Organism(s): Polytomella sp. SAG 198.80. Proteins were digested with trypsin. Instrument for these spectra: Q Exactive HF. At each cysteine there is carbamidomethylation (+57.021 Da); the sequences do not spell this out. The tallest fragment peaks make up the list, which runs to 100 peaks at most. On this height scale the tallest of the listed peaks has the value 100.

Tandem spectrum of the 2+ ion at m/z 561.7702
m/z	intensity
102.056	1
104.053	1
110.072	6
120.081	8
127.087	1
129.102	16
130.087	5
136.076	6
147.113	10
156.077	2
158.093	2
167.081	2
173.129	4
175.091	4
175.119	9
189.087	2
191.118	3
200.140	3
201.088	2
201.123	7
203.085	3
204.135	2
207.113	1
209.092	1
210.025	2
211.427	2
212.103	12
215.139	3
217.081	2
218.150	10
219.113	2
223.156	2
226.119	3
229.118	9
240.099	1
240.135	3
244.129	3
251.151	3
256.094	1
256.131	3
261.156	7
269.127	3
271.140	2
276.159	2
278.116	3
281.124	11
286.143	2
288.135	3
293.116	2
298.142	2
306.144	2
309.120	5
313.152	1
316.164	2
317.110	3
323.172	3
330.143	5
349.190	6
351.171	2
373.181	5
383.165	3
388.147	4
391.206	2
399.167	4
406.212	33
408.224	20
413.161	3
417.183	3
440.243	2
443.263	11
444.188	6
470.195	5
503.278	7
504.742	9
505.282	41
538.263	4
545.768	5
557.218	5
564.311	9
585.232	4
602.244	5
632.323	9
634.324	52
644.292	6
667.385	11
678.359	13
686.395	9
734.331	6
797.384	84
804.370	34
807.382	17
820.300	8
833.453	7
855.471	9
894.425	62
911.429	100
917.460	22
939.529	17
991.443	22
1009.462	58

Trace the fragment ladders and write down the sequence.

Since the precursor at m/z 561.7702 has charge 2+, its neutral mass is 1121.526 Da.

y ladder as read from the C-terminus, with water plus a proton (19.018) as the base:
y1 147.113: +128.095 = K
y2 218.150: +71.037 = A
y3 349.190: +131.040 = M
y4 406.212: +57.022 = G
y5 505.282: +99.070 = V
y6 634.324: +129.042 = E
y7 797.384: +163.060 = Y
y8 911.429: +114.045 = N
Final y -> MH+: 211.10 = a gap that could be N + P

Partial sequence: [211.10 Da]NYEVGMAK.

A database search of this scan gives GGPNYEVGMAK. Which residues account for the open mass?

Gap 211.10 -> GGP (211.096)
Calculated mass 1121.518 Da; observed 1121.526 Da.

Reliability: fairly high, 90%
Interpreted peaks: y1 147.113; y2 218.150; y3 349.190; y4 406.212; y5 505.282; y6 634.324; y7 797.384; y8 911.429; y9²⁺ 504.742; b3 212.103; y1-H2O 129.102; y1-NH3 130.087; y2-H2O 200.140; y2-NH3 201.123; b4-NH3 309.120; internal EV 229.118; internal NY 278.116; internal VGM 288.135; internal YE 293.116; internal EVGM 417.183; immonium E 102.056; immonium M 104.053; immonium Y 136.076
Probable second peptide in the scan: MAIGDEGAVEK (2+), giving b2 203.085; y5 503.278; y6 632.323; y8 804.370; y9 917.460